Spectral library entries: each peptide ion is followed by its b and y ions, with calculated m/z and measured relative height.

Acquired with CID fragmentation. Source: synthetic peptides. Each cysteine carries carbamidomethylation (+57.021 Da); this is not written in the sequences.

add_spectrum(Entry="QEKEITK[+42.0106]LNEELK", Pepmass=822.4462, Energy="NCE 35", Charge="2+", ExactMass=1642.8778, m_z=np.array([258.108, 260.197, 373.208, 386.203, 389.239, 458.261, 506.787, 508.785, 515.246, 518.282, 563.809, 565.327, 628.330, 629.848, 632.325, 692.851, 693.896, 729.378, 745.409, 749.393, 758.417, 899.483, 915.515, 1012.567, 1016.562, 1126.610, 1129.646, 1255.653, 1258.689, 1384.695, 1386.784, 1497.780]), RelativeIntensity=np.array([40, 130, 30, 30, 120, 10, 40, 20, 60, 120, 40, 10, 130, 70, 370, 120, 1000, 90, 460, 310, 250, 110, 370, 110, 830, 30, 420, 80, 360, 130, 190, 70]), ann=["b2", "y2", "y6(2+)", "b3", "y3", "y7(2+)", "b8(2+)", "y8(2+)", "b4", "y4", "b9(2+)", "y9(2+)", "b5", "y10(2+)", "y5", "b11(2+)", "y11(2+)", "b6", "y6", "b12(2+)", "y12(2+)", "b7", "y7", "b8", "y8", "b9", "y9", "b10", "y10", "b11", "y11", "b12"])

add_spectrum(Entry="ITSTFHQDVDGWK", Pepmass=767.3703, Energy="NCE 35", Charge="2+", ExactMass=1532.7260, m_z=np.array([333.192, 344.177, 390.214, 403.219, 492.730, 505.241, 515.254, 550.287, 566.265, 572.767, 601.278, 604.309, 616.788, 660.304, 687.346, 694.318, 710.828, 719.336, 815.405, 847.394, 930.432, 984.453, 1029.500, 1131.522, 1144.527, 1201.548, 1232.569, 1319.601, 1387.628]), RelativeIntensity=np.array([43, 43, 478, 29, 159, 203, 29, 29, 101, 14, 29, 275, 159, 1000, 246, 72, 377, 333, 159, 333, 319, 826, 290, 188, 638, 116, 87, 145, 217]), ann=["y2", "b6(2+)", "y3", "b4", "y8(2+)", "y4", "b9(2+)", "b5", "y9(2+)", "b10(2+)", "b11(2+)", "y5", "y10(2+)", "y11(2+)", "b6", "b12(2+)", "y12(2+)", "y6", "b7", "y7", "b8", "y8", "b9", "y9", "b10", "b11", "y10", "y11", "b12"])

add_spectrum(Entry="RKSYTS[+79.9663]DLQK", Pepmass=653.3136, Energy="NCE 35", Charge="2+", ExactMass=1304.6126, m_z=np.array([275.171, 285.203, 318.677, 372.235, 386.168, 388.255, 459.689, 467.700, 503.282, 511.216, 516.232, 535.299, 575.263, 580.261, 636.346, 670.281, 771.328, 803.345, 918.372, 934.392, 1021.424, 1031.456, 1149.519, 1159.514]), RelativeIntensity=np.array([80, 320, 20, 60, 20, 690, 90, 40, 290, 50, 20, 140, 80, 450, 1000, 50, 30, 130, 330, 110, 230, 110, 40, 170]), ann=["y2", "b2", "b5(2+)", "b3", "y6(2+)", "y3", "b7(2+)", "y7(2+)", "y4", "y8(2+)", "b8(2+)", "b4", "y9(2+)", "b9(2+)", "b5", "y5", "y6", "b6", "b7", "y7", "y8", "b8", "y9", "b9"])

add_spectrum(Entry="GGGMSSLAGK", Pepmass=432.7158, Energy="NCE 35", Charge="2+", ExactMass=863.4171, m_z=np.array([147.113, 172.072, 204.134, 275.171, 303.112, 347.184, 375.694, 388.255, 390.144, 404.205, 475.287, 477.176, 562.320, 590.260, 661.297, 693.360, 718.319, 750.381]), RelativeIntensity=np.array([30, 80, 170, 230, 210, 50, 170, 70, 90, 50, 230, 20, 1000, 50, 110, 80, 20, 120]), ann=["y1", "b3", "y2", "y3", "b4", "y7(2+)", "y8(2+)", "y4", "b5", "y9(2+)", "y5", "b6", "y6", "b7", "b8", "y7", "b9", "y8"])

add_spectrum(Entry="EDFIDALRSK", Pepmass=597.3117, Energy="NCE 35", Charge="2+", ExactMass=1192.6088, m_z=np.array([234.145, 245.077, 287.687, 345.201, 390.246, 392.145, 401.743, 475.277, 480.743, 503.330, 505.229, 524.259, 532.790, 574.367, 620.256, 689.394, 691.293, 802.478, 804.377, 949.547, 960.479, 1047.510, 1064.573]), RelativeIntensity=np.array([44, 78, 44, 11, 144, 167, 56, 1000, 44, 167, 56, 67, 278, 656, 89, 755, 56, 256, 67, 89, 100, 78, 22]), ann=["y2", "b2", "y5(2+)", "y6(2+)", "y3", "b3", "y7(2+)", "y8(2+)", "b8(2+)", "y4", "b4", "b9(2+)", "y9(2+)", "y5", "b5", "y6", "b6", "y7", "b7", "y8", "b8", "b9", "y9"])

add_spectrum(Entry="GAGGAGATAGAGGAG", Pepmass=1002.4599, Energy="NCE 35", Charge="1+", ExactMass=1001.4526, m_z=np.array([389.178, 460.215, 543.252, 561.263, 614.289, 632.300, 671.311, 689.321, 742.348, 760.358, 799.369, 817.380, 856.391, 874.401, 927.428, 945.438]), RelativeIntensity=np.array([20, 140, 80, 360, 220, 80, 220, 160, 360, 60, 280, 100, 380, 500, 1000, 20]), ann=["y6", "y7", "b8", "y8", "b9", "y9", "b10", "y10", "b11", "y11", "b12", "y12", "b13", "y13", "b14", "y14"])

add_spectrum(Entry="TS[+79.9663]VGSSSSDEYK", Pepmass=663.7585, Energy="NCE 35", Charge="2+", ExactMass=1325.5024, m_z=np.array([269.053, 310.176, 364.659, 368.122, 425.143, 439.219, 480.201, 512.175, 529.735, 554.246, 599.207, 613.235, 641.278, 686.239, 728.310, 773.271, 815.342, 888.298, 902.374, 959.395, 1017.341, 1058.464, 1180.404]), RelativeIntensity=np.array([160, 380, 20, 60, 80, 200, 50, 100, 210, 120, 190, 160, 680, 10, 340, 30, 540, 80, 260, 1000, 90, 300, 80]), ann=["b2", "y2", "y6(2+)", "b3", "b4", "y3", "y9(2+)", "b5", "y10(2+)", "y4", "b6", "y11(2+)", "y5", "b7", "y6", "b8", "y7", "b9", "y8", "y9", "b10", "y10", "b11"])

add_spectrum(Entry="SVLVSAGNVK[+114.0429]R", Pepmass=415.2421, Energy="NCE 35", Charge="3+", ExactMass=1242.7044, m_z=np.array([187.108, 300.192, 344.198, 379.717, 399.260, 423.233, 472.767, 529.309, 845.459]), RelativeIntensity=np.array([90, 30, 10, 10, 10, 50, 140, 1000, 10]), ann=["b2", "b3", "y5(2+)", "y6(2+)", "b4", "y7(2+)", "y8(2+)", "y9(2+)", "y7"])